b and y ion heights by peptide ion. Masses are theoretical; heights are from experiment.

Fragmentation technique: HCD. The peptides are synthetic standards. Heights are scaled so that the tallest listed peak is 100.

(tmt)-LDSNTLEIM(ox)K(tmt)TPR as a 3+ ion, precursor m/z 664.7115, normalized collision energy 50
<pre>
1115.615/3 = b8
1002.531/24 = b7
873.488/17 = b6
760.404/55 = b5
730.477/6 = y4
659.356/81 = b4
545.313/42 = b3
458.281/100 = b2
373.219/10 = y3
365.742/4 = y4(2+)
343.254/37 = b1
272.172/79 = y2
175.119/44 = y1
</pre>

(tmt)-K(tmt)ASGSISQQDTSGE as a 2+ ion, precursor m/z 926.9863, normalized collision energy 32
<pre>
1460.811/3 = b10
1345.784/4 = b9
1217.725/9 = b8
1089.667/10 = b7
1002.635/16 = b6
889.551/11 = b5
853.460/9 = b13(2+)
851.338/2 = y8
824.949/17 = b12(2+)
802.519/3 = b4
781.433/34 = b11(2+)
764.306/1 = y7
745.497/5 = b3
730.909/100 = b10(2+)
673.396/29 = b9(2+)
658.465/7 = b2
636.247/5 = y6
609.366/17 = b8(2+)
587.428/11 = b1
545.337/9 = b7(2+)
508.189/3 = y5
393.162/5 = y4
292.114/7 = y3
205.082/6 = y2
148.060/3 = y1
</pre>

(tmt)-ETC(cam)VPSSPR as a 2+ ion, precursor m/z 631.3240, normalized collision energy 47
<pre>
903.444/20 = b6
802.388/10 = y7
719.360/39 = b4
642.357/8 = y6
620.291/100 = b3
543.289/33 = y5
460.260/30 = b2
446.236/8 = y4
359.213/47 = b1
272.172/32 = y2
175.119/70 = y1
</pre>

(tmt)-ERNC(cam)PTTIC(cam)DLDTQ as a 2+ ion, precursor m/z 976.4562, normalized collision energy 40
<pre>
1704.788/2 = b12
1476.677/17 = b10
1361.650/2 = b9
1201.620/5 = b8
1088.536/15 = b7
987.488/7 = b6
903.422/2 = b13(2+)
886.440/2 = b5
852.898/12 = b12(2+)
795.384/3 = b11(2+)
789.388/6 = b4
738.842/88 = b10(2+)
681.329/19 = b9(2+)
629.357/19 = b3
601.313/19 = b8(2+)
544.771/71 = b7(2+)
515.314/21 = b2
363.151/2 = y3
359.213/24 = b1
248.124/52 = y2
147.076/100 = y1
</pre>

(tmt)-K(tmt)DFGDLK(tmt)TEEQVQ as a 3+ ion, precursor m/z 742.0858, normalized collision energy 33
<pre>
1203.678/9 = y8
1039.590/23 = b12(2+)
1021.572/6 = b5
990.056/54 = b11(2+)
926.027/29 = b10(2+)
861.506/11 = b9(2+)
796.984/6 = b8(2+)
746.461/17 = b7(2+)
702.455/9 = b2
587.428/3 = b1
567.832/6 = b6(2+)
511.290/80 = b5(2+)
453.776/6 = b4(2+)
425.265/9 = b3(2+)
374.203/3 = y3
351.731/100 = b2(2+)
294.218/6 = b1(2+)
246.145/37 = y2
147.076/77 = y1
</pre>

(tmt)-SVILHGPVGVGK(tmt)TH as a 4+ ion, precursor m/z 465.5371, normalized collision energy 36
<pre>
926.562/8 = y7
836.519/4 = b6
827.494/23 = y6
779.498/4 = b5
770.472/6 = y5
671.404/26 = y4
642.439/97 = b4
609.351/13 = y10(2+)
568.691/6 = b13(3+)
545.335/11 = b9(2+)
540.822/35 = y9(2+)
535.008/11 = b12(3+)
529.355/100 = b3
516.824/9 = b8(2+)
512.311/18 = y8(2+)
467.290/5 = b7(2+)
463.785/14 = y7(2+)
418.763/29 = b6(2+)
416.271/54 = b2
414.250/29 = y6(2+)
406.570/16 = y10(3+)
390.252/22 = b5(2+)
385.740/8 = y5(2+)
336.206/14 = y4(2+)
317.202/8 = b1
257.124/13 = y2
156.077/77 = y1
</pre>

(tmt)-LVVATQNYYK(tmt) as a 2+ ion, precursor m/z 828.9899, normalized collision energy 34
<pre>
1314.725/27 = y9
1281.704/9 = b9
1215.657/41 = y8
1118.641/14 = b8
1116.589/50 = y7
1045.552/35 = y6
955.577/18 = b7
944.504/20 = y5
841.534/15 = b6
816.445/29 = y4
713.476/20 = b5
702.402/21 = y3
657.866/2 = y9(2+)
612.428/50 = b4
541.391/69 = b3
539.339/36 = y2
442.323/100 = b2
376.276/49 = y1
343.254/86 = b1
</pre>

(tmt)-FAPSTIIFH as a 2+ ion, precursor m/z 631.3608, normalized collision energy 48
<pre>
846.492/5 = b6
733.408/30 = b5
632.361/20 = b4
545.328/3 = b3
448.276/68 = b2
416.229/1 = y3
377.239/56 = b1
303.145/12 = y2
156.077/100 = y1
</pre>

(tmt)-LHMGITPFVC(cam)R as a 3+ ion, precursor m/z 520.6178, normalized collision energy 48
<pre>
949.492/2 = y8
781.459/1 = b5
779.387/3 = y6
678.339/25 = y5
668.375/18 = b4
611.354/10 = b3
581.286/22 = y4
490.283/1 = b7(2+)
480.313/100 = b2
434.218/13 = y3
343.254/84 = b1
339.673/3 = y5(2+)
335.150/9 = y2
334.691/23 = b4(2+)
306.180/7 = b3(2+)
240.660/25 = b2(2+)
175.119/23 = y1
</pre>

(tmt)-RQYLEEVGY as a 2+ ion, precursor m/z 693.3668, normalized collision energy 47
<pre>
1048.562/16 = b6
919.520/50 = b5
790.477/29 = b4
677.393/36 = b3
524.785/11 = b6(2+)
514.330/14 = b2
460.264/59 = b5(2+)
395.742/20 = b4(2+)
386.271/64 = b1
239.103/34 = y2
182.081/100 = y1
</pre>